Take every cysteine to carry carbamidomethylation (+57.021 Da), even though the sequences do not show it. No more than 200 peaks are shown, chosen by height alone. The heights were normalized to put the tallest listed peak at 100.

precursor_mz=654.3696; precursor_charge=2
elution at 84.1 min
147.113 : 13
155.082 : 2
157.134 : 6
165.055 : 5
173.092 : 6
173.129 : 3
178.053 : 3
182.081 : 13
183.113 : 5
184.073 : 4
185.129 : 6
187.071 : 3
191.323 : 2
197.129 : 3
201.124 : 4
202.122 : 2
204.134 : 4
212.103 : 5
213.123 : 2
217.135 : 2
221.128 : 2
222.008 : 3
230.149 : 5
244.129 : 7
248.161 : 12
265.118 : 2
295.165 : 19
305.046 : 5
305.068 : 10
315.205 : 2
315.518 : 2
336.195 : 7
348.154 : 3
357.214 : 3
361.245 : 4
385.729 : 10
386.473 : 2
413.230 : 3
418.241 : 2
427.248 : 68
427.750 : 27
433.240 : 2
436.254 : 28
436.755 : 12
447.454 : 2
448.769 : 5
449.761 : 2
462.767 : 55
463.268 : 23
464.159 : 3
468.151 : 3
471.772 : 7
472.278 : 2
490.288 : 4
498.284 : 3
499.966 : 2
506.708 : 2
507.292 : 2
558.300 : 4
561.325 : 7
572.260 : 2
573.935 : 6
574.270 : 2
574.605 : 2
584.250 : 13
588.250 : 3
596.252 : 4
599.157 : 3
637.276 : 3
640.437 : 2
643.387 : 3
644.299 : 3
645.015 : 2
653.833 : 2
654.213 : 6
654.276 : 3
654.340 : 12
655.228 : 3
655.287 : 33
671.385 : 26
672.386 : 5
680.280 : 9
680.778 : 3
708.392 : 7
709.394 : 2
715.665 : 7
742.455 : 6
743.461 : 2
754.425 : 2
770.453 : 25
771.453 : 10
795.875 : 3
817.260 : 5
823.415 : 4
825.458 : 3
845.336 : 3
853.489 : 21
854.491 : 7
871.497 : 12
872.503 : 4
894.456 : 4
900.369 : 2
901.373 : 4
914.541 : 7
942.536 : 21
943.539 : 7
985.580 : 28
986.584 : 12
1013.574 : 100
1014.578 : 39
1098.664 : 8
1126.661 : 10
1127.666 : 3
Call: RGLSSGLVTAALY
Probability correct: 99%
Modifications: none
Chemical formula: C58H98N16O18
Monoisotopic mass: 1306.7245 Da
Bond coverage: 7 of 12
From protein: Biotinidase (Btd, Q8CIF4)
Position in protein: 501-513
Protein's organism: Mus musculus
Specificity: one end was not made by the enzyme
Fragment ions: int. TA-H2O (155.082) | int. AL-CO (157.134) | int. TA (173.092) | int. LS-CO (173.129) | y1 (182.081) | int. LS-H2O (183.113) | int. AL (185.129) | int. LS (201.124) | int. TAA (244.129) | y2 (295.165) | b7++ (336.195) | int. SGLV (357.214) | b8++ (385.729) | b9-H2O++ (427.248) | b9-H2O++ isotope (427.750) | b9++ (436.254) | b9++ isotope (436.755) | b10-H2O++ (462.767) | b10-H2O++ isotope (463.268) | b10++ (471.772) | b10++ isotope (472.278) | b11-H2O++ (498.284) | b11++ (507.292) | b6 (558.300) | a7 (643.387) | b7 (671.385) | b7 isotope (672.386) | a8 (742.455) | a8 isotope (743.461) | b8 (770.453) | b8 isotope (771.453) | b9-H2O (853.489) | b9-H2O isotope (854.491) | b9 (871.497) | b9 isotope (872.503) | a10 (914.541) | b10 (942.536) | b10 isotope (943.539) | a11 (985.580) | a11 isotope (986.584) | b11 (1013.574) | b11 isotope (1014.578) | a12 (1098.664) | b12 (1126.661) | b12 isotope (1127.666)

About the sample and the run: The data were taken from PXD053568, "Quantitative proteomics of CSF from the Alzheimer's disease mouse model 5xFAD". The sample analysed here came from Mus musculus. Sample details: material: cerebrospinal fluid. Proteins were cut into peptides with trypsin. Mass spectrometer Q Exactive HF, fragmentation HCD.